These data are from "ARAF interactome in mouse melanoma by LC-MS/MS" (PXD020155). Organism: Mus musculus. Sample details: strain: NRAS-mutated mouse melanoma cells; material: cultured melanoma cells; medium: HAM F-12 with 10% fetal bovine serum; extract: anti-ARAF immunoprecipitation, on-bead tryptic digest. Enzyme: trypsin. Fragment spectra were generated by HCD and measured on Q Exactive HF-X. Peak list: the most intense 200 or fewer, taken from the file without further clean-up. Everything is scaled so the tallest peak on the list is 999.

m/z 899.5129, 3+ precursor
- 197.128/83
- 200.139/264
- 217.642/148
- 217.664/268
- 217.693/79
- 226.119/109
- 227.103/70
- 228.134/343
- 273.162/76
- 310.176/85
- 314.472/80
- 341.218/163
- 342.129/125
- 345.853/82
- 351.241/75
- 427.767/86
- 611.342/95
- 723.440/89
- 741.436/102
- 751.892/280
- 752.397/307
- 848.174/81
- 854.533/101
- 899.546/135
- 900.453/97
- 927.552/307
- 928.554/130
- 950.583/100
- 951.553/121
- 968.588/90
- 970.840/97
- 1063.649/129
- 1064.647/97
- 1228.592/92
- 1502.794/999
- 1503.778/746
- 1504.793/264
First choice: QVVSTLLINIIPEDYAPLNLSGKAK (high, 90%)
Error: +0.3 ppm | Matched intensity: 61% | Species: Mus musculus | Residues the ladder does not order: Q1-V2, V3-L7, P12-A16, P17-K25
Fragment annotation: 927.55 (y9), 1502.79 (y14), 751.89 (y14++), 228.13 (b2), 741.44 (b7), 854.53 (b8), 968.59 (b9), 310.18 (b3-NH3), 611.34 (b6-NH3), 723.44 (b7-H2O), 950.58 (b9-H2O), 951.55 (b9-NH3), 1063.65 (b10-H2O), 200.14 (a2), 227.10 (int(PE)), 341.22 (int(LIN)), 342.13 (int(PED)), 752.40 (y14++ isotope), 928.55 (y9 isotope), 1064.65 (b10-H2O isotope)